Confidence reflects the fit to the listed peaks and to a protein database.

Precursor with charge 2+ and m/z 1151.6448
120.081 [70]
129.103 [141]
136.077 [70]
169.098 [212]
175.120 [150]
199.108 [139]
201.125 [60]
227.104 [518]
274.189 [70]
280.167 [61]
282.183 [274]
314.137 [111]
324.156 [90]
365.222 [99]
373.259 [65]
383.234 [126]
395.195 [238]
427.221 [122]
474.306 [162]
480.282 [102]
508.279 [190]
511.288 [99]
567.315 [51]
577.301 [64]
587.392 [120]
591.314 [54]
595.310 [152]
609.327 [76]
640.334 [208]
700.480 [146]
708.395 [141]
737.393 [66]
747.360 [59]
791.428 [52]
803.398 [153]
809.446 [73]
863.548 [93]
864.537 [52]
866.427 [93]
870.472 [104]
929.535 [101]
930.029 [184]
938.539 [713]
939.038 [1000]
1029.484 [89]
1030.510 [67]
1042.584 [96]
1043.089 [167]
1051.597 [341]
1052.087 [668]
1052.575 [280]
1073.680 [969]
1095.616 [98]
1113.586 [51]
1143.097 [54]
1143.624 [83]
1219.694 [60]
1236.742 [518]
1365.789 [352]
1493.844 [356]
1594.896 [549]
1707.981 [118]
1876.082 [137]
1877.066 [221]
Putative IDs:
1. LSPEPALTQEYPLYLLTVVR (0.99)
Modified residues: none | Calculated monoisotopic mass: 2301.2620 Da | Intensity explained: 78% | Backbone bonds with an ion: 15 of 19 | Taxon: Nitratidesulfovibrio vulgaris | Observed mass: 2301.275 Da | Order not fixed by the main ion series: L1-S2, P3-E4, P5-A6, P12-L13
Fragment ions: y1 = 175.12; y2 = 274.19; y3 = 373.26; y4 = 474.31; y5 = 587.39; y6 = 700.48; y7 = 863.55; y9 = 1073.68; y10 = 1236.74; y11 = 1365.79; y12 = 1493.84; y13 = 1594.90; y14 = 1707.98; y16 = 1876.08; y16(2+) = 938.54; y18(2+) = 1051.60; b2 = 201.13; b4 = 427.22; b6 = 595.31; b7 = 708.40; b8 = 809.45; y16-18(2+) = 929.54; y16-17(2+) = 930.03; y18-18(2+) = 1042.58; b3-18 = 280.17; b6-18 = 577.30; b8-18 = 791.43; a6 = 567.32; int. PA = 169.10; int. PE-28 = 199.11; int. PE = 227.10; int. PAL = 282.18; int. SPE = 314.14; int. PEP = 324.16; int. PALT = 383.23; int. PEPA = 395.20; int. PEPAL = 508.28; int. PALTQ = 511.29; int. PEPALT = 609.33; int. PALTQE = 640.33; Imm-Y = 136.08; y16(2+) iso1 = 939.04; y18-18(2+) iso1 = 1043.09

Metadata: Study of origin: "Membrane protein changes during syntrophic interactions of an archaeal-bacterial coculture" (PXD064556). Organisms in this study: Nitratidesulfovibrio vulgaris str. Hildenborough and Methanococcus maripaludis S2. The sample: material: whole cells; medium: CCMA medium, anaerobic, 37 °C; time: stationary phase. Proteolytic enzyme: trypsin. Recorded with HCD fragmentation (instrument: Orbitrap Exploris 480).